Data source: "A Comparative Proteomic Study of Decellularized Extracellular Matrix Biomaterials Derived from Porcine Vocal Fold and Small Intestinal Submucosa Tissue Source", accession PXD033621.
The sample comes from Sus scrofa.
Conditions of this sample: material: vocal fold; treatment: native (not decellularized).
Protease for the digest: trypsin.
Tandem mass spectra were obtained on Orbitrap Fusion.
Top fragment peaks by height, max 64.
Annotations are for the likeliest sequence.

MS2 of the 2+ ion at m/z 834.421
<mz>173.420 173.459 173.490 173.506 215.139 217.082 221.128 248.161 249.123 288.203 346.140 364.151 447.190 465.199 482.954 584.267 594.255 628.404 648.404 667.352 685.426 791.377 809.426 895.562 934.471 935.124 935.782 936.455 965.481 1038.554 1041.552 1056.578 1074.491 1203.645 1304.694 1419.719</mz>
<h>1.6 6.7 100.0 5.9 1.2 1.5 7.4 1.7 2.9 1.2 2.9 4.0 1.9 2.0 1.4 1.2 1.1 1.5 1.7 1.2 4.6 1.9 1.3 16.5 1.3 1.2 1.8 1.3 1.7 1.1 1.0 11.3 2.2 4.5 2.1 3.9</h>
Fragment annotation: 248.161: y2+ | 628.404: y6+ | 685.426: y7+ | 895.562: y9+ | 1056.578: y10+ | 1203.645: y11+ | 1304.694: y12+ | 1419.719: y13+ | 249.123: b2+ | 364.151: b3+ | 465.199: b4+ | 346.140: b3-H2O+ | 447.190: b4-H2O+ | 594.255: b5-H2O+ | 221.128: a2+
Peptide: TFDTFC(cm)PLGPALVTK, very high
Modifications: carboxymethylation on C6
Calculated monoisotopic mass: 1666.8276 Da
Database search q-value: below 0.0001
Observed mass: 1666.827 Da